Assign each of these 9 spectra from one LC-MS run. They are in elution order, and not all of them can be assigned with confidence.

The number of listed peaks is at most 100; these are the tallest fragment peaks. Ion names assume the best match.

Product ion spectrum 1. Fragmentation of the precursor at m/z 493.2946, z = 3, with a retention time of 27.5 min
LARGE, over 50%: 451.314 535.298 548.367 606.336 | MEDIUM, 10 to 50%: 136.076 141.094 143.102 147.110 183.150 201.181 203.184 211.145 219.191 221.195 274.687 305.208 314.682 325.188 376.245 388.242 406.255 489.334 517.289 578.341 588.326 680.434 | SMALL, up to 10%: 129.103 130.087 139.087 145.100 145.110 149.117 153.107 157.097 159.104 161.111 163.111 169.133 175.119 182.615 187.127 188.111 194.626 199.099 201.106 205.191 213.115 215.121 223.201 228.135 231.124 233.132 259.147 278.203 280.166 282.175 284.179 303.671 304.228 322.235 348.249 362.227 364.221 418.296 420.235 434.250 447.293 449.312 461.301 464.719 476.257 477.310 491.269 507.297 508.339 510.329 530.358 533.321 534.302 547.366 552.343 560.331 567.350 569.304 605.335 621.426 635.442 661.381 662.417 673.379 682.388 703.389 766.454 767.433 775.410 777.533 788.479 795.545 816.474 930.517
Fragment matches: 451.314: y(1) +K(itraq8) | 548.367: y(2) +P | 274.687: y(2)²⁺ | 662.417: y(3) +N | 406.255: b(1) +(itraq8)-T | 535.298: b(2) +E | 606.336: b(3) +A | 703.389: b(4) +P | 816.474: b(5) +L | 930.517: b(6) +N | 530.358: y(2)-H2O | 517.289: b(2)-H2O | 588.326: b(3)-H2O | 507.297: a(2) | 578.341: a(3) | 788.479: a(5) | 305.208: whole tag
Candidate: (itraq8)-TEAPLNPK(itraq8)
Match confidence: 99%
Theoretical neutral mass: 1476.8762 Da; Precursor mass error: -9.6 ppm; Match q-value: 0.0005

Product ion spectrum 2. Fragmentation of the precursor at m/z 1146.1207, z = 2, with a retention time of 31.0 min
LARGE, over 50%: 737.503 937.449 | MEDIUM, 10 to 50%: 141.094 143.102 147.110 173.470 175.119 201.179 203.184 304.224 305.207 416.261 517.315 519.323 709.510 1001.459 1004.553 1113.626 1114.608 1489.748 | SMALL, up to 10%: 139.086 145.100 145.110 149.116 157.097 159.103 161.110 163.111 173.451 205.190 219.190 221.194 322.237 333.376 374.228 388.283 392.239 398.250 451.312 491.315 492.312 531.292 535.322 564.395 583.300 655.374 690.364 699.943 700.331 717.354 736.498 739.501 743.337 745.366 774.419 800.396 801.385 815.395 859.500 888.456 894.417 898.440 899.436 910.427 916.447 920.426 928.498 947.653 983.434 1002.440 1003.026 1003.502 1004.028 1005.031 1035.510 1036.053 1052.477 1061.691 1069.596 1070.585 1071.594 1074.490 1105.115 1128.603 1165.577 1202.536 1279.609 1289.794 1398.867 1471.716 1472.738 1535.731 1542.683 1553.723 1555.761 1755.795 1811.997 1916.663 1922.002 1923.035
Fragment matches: 175.119: y(1) +R | 416.261: y(3) +QL | 531.292: y(4) +D | 717.354: y(6) +GE | 1001.459: y(8) +HM(ox) | 1553.723: y(13) | 737.503: b(1) +(itraq8)-K(itraq8) | 947.653: b(3) +PL | 1061.691: b(4) +N | 1289.794: b(6) +ID | 398.250: y(3)-H2O | 700.331: y(6)-NH3 | 937.449: y(8)-CH4SO | 983.434: y(8)-H2O | 1052.477: y(9)-CH4SO | 1279.609: y(11)-CH4SO | 1489.748: y(13)-CH4SO | 1535.731: y(13)-H2O | 709.510: a(1) | 1113.626: precursor-CH4SO²⁺
Candidate: (itraq8)-K(itraq8)PLNIDHM(ox)GEDQLR via the M+1 peak
Match confidence: 95%
Theoretical neutral mass: 2289.2361 Da; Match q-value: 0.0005

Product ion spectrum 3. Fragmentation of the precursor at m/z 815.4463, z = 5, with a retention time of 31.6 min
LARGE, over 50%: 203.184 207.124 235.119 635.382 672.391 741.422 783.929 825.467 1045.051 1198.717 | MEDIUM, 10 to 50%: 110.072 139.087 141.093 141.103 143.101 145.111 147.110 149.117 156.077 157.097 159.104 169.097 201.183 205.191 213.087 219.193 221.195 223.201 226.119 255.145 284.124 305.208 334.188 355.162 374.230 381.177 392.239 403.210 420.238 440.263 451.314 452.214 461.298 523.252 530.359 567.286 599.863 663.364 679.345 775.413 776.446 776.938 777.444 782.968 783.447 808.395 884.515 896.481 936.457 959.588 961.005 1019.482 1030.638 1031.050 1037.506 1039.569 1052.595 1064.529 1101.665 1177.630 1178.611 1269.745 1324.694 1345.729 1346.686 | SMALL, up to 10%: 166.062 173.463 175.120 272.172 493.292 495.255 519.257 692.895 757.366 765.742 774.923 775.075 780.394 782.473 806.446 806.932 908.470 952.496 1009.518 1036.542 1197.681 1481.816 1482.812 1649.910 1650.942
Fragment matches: 175.120: y(1) +R | 272.172: y(2) +P | 440.263: y(4) +PA | 959.588: y(6) +SK(itraq8) | 1030.638: y(7) +A | 1101.665: y(8) +A | 1198.717: y(9) +P | 599.863: y(9)²⁺ | 1269.745: y(10) +A | 635.382: y(10)²⁺ | 692.895: y(11)²⁺ +D | 1481.816: y(12) +P | 741.422: y(12)²⁺ | 776.938: y(13)²⁺ +A | 1649.910: y(14) +P | 825.467: y(14)²⁺ | 392.239: b(1) +(itraq8)-S | 493.292: b(2) +T | 679.345: b(4) +GE | 808.395: b(5) +E | 936.457: b(6) +Q | 1037.506: b(7) +T | 783.929: b(9)²⁺ +PK(itraq8) | 896.481: b(11)²⁺ +PQ | 961.005: b(12)²⁺ +E | 1009.518: b(13)²⁺ +P | 1045.051: b(14)²⁺ +A | 775.075: b(16)³⁺ +PH | 255.145: y(2)-NH3 | 1019.482: b(7)-H2O | 774.923: b(9)-H2O²⁺ | 775.413: b(9)-NH3²⁺ | 952.496: b(12)-NH3²⁺ | 1036.542: b(14)-NH3²⁺ | 141.103: int. PA-CO | 169.097: int. PA | 207.124: int. PH-CO | 213.087: int. PD | 226.119: int. PQ | 235.119: int. PH | 284.124: int. APD | 334.188: int. PHV | 355.162: int. PQE | 381.177: int. PAPD | 403.210: int. PAPH | 452.214: int. PQEP | 523.252: int. PQEPA | 530.359: int. PK(itraq8) | 884.515: int. PK(itraq8)PQE | 110.072: H immonium | 777.444: y(13)²⁺ M+1 | 1482.812: y(12) M+1
Candidate: (itraq8)-STGEEQTPK(itraq8)PQEPAPHVPAPDAPAASK(itraq8)PAPR via the M+2 peak
Match confidence: 99%
Theoretical neutral mass: 4070.1953 Da; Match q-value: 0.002

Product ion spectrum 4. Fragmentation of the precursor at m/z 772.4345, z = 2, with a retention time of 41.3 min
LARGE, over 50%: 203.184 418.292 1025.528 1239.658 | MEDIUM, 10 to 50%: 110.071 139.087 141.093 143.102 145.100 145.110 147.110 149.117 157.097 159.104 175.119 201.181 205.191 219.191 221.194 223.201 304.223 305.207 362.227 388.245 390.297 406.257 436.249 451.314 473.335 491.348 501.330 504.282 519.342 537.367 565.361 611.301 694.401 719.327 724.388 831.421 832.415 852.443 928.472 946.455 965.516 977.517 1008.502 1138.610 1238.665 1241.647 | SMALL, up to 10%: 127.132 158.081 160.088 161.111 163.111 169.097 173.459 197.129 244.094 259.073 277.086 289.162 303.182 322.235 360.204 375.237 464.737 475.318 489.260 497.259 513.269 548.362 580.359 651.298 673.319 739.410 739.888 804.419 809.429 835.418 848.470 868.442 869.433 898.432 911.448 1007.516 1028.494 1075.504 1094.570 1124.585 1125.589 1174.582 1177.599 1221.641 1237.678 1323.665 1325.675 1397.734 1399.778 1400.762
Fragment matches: 451.314: y(1) +K(itraq8) | 580.359: y(2) +E | 694.401: y(3) +N | 809.429: y(4) +D | 977.517: y(6) +PA | 489.260: y(6)²⁺ | 1124.585: y(7) +F | 418.292: b(1) +(itraq8)-L | 565.361: b(2) +F | 848.470: b(5) +PAD | 390.297: a(1) | 537.367: a(2) | 1125.589: y(7) M+1
Candidate: (itraq8)-LFPADNEK(itraq8) via the M+2 peak
Match confidence: 70%

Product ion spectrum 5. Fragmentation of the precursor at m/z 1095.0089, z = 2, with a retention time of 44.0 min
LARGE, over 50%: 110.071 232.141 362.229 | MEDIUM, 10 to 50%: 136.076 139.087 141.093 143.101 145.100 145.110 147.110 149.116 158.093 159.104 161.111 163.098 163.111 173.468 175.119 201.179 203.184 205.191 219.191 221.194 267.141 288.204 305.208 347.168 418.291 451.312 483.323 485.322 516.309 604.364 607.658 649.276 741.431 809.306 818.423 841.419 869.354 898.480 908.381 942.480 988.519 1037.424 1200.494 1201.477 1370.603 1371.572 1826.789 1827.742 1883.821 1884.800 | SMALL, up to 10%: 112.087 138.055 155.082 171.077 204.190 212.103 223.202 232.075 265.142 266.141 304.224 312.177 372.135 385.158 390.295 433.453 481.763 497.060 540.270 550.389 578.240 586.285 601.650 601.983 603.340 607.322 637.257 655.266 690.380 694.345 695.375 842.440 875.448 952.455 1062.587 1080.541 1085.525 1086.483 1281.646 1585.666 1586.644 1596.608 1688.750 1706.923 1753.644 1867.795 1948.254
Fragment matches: 175.119: y(1) +R | 232.141: y(2) +G | 347.168: y(3) +D | 578.240: y(5) +C(cam)A | 649.276: y(6) +A | 809.306: y(7) +C(cam) | 908.381: y(8) +V | 1037.424: y(9) +E | 1200.494: y(10) +Y | 1370.603: y(12) +GL | 1585.666: y(14) +SQ | 1826.789: y(17) +PGS | 362.229: b(1) +(itraq8)-G | 516.309: b(3) +PG | 603.340: b(4) +S | 690.380: b(5) +S | 818.423: b(6) +Q | 875.448: b(7) +G | 988.519: b(8) +L | 158.093: y(1)-NH3 | 112.087: R-NH3 immonium | 136.076: Y immonium
Candidate: (itraq8)-GPGSSQGLYEVC(cam)AC(cam)ADGR via the M+1 peak
Match confidence: 99%
Theoretical neutral mass: 2186.9992 Da; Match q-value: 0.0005

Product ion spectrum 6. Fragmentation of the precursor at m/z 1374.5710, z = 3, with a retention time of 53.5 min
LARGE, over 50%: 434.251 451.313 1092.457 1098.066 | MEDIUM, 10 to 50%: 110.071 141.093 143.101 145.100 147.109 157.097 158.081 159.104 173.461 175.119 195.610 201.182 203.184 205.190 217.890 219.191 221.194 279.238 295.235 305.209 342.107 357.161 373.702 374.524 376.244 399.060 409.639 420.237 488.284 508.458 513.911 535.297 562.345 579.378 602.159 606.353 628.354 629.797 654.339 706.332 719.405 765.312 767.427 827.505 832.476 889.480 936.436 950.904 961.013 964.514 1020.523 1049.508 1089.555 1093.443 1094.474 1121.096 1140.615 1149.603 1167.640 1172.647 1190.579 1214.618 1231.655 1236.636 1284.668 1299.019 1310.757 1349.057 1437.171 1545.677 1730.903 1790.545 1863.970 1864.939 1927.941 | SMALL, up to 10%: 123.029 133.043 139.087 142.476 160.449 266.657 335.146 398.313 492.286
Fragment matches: 175.119: y(1) +R | 335.146: y(2) +C(cam) | 765.312: y(6) | 1092.457: y(9) +PET | 434.251: b(1) +(itraq8)-E | 535.297: b(2) +T | 832.476: b(5) +PSL | 889.480: b(6) +G | 1149.603: b(8) +PY | 1236.636: b(9) +S | 110.071: H immonium | 133.043: C(cam) immonium | 305.209: whole tag
Candidate: (itraq8)-ETPSLGPYSPC(cam)VLC(cam)TC(cam)N(deam)GHSETC(cam)DPETGVC(cam)NC(cam)R via the M+2 peak
Match confidence: 85%
Other contenders: (itraq8)-ETPSLGPYSPC(cam)VLC(cam)TC(cam)NGHSETC(cam)DPETGVC(cam)NC(cam)R via the M+3 peak [5%]
Deamidation and a 13C precursor both add about 1 Da.
Theoretical neutral mass: 4118.7150 Da

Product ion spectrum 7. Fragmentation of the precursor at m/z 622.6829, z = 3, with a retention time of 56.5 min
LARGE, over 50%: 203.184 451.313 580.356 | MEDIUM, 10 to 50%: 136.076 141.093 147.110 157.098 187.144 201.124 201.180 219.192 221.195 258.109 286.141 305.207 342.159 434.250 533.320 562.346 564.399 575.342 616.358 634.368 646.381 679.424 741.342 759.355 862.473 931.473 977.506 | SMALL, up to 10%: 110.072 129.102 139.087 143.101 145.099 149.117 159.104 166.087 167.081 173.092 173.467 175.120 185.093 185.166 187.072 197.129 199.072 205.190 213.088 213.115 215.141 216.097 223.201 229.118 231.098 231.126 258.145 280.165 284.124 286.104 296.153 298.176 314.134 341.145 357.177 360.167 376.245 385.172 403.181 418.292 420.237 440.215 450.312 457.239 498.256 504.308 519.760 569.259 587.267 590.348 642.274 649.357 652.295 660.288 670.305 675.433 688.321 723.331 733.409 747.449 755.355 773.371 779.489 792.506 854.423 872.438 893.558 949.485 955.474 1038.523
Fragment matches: 451.313: y(1) +K(itraq8) | 580.356: y(2) +E | 679.424: y(3) +V | 792.506: y(4) +L | 893.558: y(5) +T | 157.098: b(2) +VG | 286.141: b(3) +E | 357.177: b(4) +A | 587.267: b(6) +TE | 688.321: b(7) +T | 759.355: b(8) +A | 872.438: b(9) +L | 562.346: y(2)-H2O | 139.087: b(2)-H2O | 440.215: b(5)-H2O | 569.259: b(6)-H2O | 670.305: b(7)-H2O | 741.342: b(8)-H2O | 854.423: b(9)-H2O | 955.474: b(10)-H2O | 129.102: a(2) | 258.145: a(3) | 258.109: int. GEA | 403.181: int. ATET
Candidate: VGEATETALTTLVEK(itraq8)
Match confidence: 99%
Theoretical neutral mass: 1865.0300 Da; Precursor mass error: -1.7 ppm; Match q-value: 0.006

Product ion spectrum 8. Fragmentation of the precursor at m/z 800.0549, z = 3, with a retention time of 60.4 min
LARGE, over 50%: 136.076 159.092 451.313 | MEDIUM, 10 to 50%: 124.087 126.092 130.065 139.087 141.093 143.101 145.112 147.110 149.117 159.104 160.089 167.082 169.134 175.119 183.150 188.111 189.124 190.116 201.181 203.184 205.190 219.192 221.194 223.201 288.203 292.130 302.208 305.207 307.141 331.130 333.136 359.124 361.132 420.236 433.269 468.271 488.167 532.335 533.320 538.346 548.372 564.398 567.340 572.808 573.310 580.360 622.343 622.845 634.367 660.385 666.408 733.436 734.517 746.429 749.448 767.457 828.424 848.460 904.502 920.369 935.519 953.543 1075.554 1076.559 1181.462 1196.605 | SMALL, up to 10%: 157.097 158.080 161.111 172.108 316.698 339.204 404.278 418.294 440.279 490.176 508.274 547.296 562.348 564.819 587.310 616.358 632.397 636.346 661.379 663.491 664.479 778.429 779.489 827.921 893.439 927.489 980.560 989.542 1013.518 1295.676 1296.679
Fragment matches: 175.119: y(1) +R | 920.369: y(8) | 1181.462: y(11) +SSS | 468.271: b(1) +(itraq8)-Y | 567.340: b(2) +V | 666.408: b(3) +V | 767.457: b(4) +T | 953.543: b(5) +W | 749.448: b(4)-H2O | 935.519: b(5)-H2O | 440.279: a(1) | 136.076: Y immonium | 159.092: W immonium
Candidate: (itraq8)-YVVTWYVSSSPC(cam)AAC(cam)ADR via the M+2 peak
Match confidence: 70%

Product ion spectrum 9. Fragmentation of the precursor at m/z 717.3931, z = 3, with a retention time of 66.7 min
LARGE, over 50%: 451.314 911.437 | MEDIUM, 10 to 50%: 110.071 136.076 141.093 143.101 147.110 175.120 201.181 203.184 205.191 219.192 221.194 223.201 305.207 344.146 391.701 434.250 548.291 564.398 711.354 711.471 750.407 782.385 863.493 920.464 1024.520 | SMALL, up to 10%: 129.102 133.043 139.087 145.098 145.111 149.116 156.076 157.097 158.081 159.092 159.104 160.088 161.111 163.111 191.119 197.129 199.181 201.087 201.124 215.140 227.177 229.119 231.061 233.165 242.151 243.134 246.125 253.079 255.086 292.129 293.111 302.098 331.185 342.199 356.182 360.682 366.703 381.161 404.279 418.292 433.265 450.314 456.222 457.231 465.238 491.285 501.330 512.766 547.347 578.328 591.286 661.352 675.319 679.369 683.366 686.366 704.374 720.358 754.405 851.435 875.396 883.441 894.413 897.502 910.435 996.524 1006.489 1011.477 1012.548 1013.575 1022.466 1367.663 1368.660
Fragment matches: 451.314: y(1) +K(itraq8) | 564.398: y(2) +L | 711.471: y(3) +F | 1012.548: y(6) +DDA | 434.250: b(1) +(itraq8)-E | 548.291: b(2) +N | 711.354: b(3) +Y | 782.385: b(4) +A | 911.437: b(5) +E | 1024.520: b(6) +L | 1367.663: b(9) +LDD | 894.413: b(5)-NH3 | 1006.489: b(6)-H2O | 683.366: a(3) | 883.441: a(5) | 996.524: a(6) | 302.098: int. DDA | 342.199: int. LLD | 136.076: Y immonium | 305.207: whole tag | 1368.660: b(9) M+1
Candidate: (itraq8)-ENYAELLDDAFLK(itraq8) via the M+1 peak
Match confidence: 99%
Theoretical neutral mass: 2148.1564 Da; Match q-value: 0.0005

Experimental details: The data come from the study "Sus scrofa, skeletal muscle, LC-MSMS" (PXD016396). Derived from Sus scrofa domesticus. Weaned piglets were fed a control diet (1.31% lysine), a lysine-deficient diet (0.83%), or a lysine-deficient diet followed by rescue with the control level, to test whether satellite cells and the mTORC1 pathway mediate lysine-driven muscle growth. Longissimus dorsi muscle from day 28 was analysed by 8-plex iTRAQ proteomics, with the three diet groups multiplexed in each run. Sample details: run type: fraction series; strain: Duroc x Landrace x Large White crossbred; material: longissimus dorsi skeletal muscle; multiplexed diets: control (1.31% lysine), lysine deficiency (0.83% lysine), lysine rescue, pooled reference; fraction: 10. The proteins were cleaved with trypsin. Acquisition: HCD on Orbitrap Fusion.